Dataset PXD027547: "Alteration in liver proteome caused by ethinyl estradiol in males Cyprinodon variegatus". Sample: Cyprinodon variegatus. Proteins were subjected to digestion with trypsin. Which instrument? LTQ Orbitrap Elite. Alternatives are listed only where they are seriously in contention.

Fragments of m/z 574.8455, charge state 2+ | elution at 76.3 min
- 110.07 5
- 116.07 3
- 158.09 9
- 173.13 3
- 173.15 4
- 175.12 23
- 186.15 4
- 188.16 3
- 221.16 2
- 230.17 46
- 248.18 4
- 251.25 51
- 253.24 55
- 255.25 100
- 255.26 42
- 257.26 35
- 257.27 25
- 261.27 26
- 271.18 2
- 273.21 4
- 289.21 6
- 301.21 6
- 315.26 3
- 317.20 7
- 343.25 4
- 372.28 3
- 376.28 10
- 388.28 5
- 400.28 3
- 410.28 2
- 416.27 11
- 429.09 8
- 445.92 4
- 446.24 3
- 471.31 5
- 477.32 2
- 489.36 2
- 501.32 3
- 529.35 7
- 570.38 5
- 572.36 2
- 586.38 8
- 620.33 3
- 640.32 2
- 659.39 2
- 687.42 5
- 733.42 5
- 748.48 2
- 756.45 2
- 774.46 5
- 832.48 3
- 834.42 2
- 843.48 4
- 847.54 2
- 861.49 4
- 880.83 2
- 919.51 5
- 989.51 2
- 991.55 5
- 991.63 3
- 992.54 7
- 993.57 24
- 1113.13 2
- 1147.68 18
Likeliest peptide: [TMT6plex]-SVIGTSSLR - 99%
Modifications: a TMT 6/10/11-plex tag on the N-terminus | Molecular formula: C46[13C]4H90N13[15N]O16 | Calculated mass: 1147.6764 Da | Mass error: +0.1 ppm | Cleavages seen: 8 of 8 | From protein: hydroxymethylbilane synthase (A0A3Q2DNB4) | Location: 132-140 | Observed mass: 1147.676 Da | Stretches of unproven order: none
Identified fragments: {"158.09": "y1-17", "175.12": "y1", "230.17": "intact tag", "271.18": "y2-17", "289.21": "a1", "317.20": "b1", "388.28": "a2", "416.27": "b2", "529.35": "b3", "586.38": "b4", "620.33": "y6", "687.42": "b5", "733.42": "y7", "756.45": "b6-18", "774.46": "b6", "832.48": "y8", "843.48": "b7-18", "861.49": "b7"}
Probably co-isolated: [TMT6plex]-AVTASIK[TMT6plex] [z=2] - y1 376.28, b2 400.28, y2 489.36, b3 501.32, b4 572.36, b5 659.39, y5 748.48, y6 847.54